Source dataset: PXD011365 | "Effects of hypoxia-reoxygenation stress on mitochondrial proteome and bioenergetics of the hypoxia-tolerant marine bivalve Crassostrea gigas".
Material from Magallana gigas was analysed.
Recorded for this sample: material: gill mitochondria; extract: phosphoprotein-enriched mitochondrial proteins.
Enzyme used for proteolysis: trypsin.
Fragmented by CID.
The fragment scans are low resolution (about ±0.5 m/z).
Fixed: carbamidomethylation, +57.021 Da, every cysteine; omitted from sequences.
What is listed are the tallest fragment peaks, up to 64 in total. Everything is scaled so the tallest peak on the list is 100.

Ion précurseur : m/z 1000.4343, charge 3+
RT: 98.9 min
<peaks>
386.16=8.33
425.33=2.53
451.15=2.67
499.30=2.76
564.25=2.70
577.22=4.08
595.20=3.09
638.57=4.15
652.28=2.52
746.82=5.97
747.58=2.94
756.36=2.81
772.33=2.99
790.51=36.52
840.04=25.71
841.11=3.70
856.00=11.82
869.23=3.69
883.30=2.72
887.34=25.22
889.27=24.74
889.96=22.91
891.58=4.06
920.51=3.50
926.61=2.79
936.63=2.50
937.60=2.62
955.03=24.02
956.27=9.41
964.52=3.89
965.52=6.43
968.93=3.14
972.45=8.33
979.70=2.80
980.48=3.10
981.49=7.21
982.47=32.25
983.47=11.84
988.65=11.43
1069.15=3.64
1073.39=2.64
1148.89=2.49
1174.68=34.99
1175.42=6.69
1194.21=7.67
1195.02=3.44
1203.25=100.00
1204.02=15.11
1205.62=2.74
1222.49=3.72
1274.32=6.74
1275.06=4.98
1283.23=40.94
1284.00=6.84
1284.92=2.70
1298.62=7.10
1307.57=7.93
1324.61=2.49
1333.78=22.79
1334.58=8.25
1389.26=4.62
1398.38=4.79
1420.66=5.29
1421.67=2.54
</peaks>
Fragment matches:
1203.25 y23++
1283.23 y24++
790.51 y15++
1174.68 y22++
840.04 y16++
889.27 y17++
955.03 y18++
1333.78 y25++
856.00 y24+++
386.16 y4
1307.57 b24++
746.82 y14++
1420.66 b13
1398.38 y26++
577.22 b5-H2O
891.58 y9
1222.49 b11
1069.15 y20++
595.20 b5
499.30 y5
1073.39 b10-H2O
1421.67 b13 isotope
652.28 b6
Candidate: GFETCGPNEVMVVSGCCHSGSTFIPGGR 0.99
Matched intensity: 58%
Bond coverage: 14 of 27
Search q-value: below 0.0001
Precursor neutral mass: 2998.281 Da